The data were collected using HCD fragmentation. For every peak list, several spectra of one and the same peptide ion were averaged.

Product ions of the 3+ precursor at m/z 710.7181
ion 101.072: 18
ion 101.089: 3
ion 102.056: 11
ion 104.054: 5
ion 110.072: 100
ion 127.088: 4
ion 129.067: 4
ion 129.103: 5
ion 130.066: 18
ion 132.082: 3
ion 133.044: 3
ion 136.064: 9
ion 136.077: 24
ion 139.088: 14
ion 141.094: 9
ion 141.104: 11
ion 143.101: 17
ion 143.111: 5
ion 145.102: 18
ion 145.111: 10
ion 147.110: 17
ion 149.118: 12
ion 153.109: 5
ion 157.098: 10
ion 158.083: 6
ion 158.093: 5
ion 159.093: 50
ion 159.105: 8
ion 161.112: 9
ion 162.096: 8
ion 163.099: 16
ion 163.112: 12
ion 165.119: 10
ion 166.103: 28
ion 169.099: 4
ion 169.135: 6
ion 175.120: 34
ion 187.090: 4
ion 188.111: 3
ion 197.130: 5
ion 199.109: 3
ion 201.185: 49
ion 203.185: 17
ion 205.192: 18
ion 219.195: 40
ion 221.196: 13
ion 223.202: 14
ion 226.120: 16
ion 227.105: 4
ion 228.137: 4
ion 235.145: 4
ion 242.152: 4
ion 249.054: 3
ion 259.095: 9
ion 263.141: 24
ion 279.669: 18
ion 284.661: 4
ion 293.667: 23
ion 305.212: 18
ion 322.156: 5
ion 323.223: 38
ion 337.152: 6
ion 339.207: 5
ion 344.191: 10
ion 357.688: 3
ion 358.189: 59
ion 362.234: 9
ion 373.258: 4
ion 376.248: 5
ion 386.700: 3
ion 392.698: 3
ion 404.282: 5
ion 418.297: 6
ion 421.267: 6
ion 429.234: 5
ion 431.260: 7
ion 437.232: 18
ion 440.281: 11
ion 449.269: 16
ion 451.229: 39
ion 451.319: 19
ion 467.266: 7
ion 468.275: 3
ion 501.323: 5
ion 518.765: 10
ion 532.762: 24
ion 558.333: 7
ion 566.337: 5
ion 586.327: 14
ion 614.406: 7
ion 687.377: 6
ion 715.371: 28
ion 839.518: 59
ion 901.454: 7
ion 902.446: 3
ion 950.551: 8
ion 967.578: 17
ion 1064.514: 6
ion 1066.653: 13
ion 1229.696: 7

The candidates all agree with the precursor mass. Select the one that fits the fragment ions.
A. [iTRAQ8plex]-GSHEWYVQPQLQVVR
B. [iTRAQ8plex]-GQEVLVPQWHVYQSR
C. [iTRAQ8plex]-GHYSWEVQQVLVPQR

Choice A, [iTRAQ8plex]-GSHEWYVQPQLQVVR.

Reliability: firm, 99%
Annotated peaks: y1 = 175.12, y3 = 373.26, y4 = 501.32, y5 = 614.41, y7 = 839.52, y8 = 967.58, y9 = 1066.65, y10 = 1229.70, b1 = 362.23, b2 = 449.27, b3 = 586.33, b3^2+ = 293.67, b4 = 715.37, b4^2+ = 358.19, b5 = 901.45, b5^2+ = 451.23, b6 = 1064.51, b6^2+ = 532.76, y1-NH3 = 158.09, y8-NH3 = 950.55, b2-H2O = 431.26, b3-H2O^2+ = 284.66, a2 = 421.27, a3 = 558.33, a4 = 687.38, int(QP) = 226.12, int(VQ) = 228.14, int(YV-CO) = 235.15, int(QL) = 242.15, int(YV) = 263.14, int(PQL) = 339.21, int(QPQL) = 467.27, int(PQLQV) = 566.34, imm(Q) = 101.07, imm(E) = 102.06, imm(H) = 110.07, imm(Y) = 136.08, imm(W) = 159.09, intact tag = 305.21, int(QPQL) M+1 = 468.28, b5 M+1 = 902.45